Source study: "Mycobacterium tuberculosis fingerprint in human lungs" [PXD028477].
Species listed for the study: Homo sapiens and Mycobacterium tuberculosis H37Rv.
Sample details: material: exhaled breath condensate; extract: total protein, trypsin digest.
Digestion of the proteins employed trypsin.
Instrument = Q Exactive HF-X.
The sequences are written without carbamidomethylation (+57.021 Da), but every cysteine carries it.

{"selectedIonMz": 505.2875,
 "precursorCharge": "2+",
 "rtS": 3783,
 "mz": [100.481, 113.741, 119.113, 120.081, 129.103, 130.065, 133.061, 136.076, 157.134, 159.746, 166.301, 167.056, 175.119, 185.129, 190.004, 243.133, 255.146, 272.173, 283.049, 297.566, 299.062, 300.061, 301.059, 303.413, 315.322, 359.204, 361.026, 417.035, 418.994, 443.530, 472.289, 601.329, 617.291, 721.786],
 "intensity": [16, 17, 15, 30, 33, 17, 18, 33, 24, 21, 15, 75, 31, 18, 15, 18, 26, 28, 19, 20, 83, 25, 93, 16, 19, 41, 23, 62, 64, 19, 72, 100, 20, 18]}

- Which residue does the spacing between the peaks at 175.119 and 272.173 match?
  The spacing of 97.054 matches proline (P), whose residue mass is 97.053.

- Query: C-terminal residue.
  Arginine [R].

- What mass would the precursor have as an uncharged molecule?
  With 1.00728 as the proton mass, (m/z − 1.00728) × 2 = 1008.560 Da.

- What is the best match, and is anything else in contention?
  (-17.03)-QLALELSPR (confident)

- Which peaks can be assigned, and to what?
  m/z 175.119: y_1
m/z 255.146: y_2-NH3
m/z 272.173: y_2
m/z 359.204: y_3
m/z 472.289: y_4
m/z 601.329: y_5

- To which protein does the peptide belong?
  Probable short-chain type dehydrogenase/reductase (fabG5, I6YEB6, Mycobacterium tuberculosis), residues 168 to 176.

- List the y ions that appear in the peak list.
  y1, y2, y3, y4 and y5.

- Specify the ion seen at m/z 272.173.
  That's y_2 at m/z 272.173, in other words the last 2 residues (PR), charge 1+.

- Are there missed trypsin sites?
  The peptide contains none.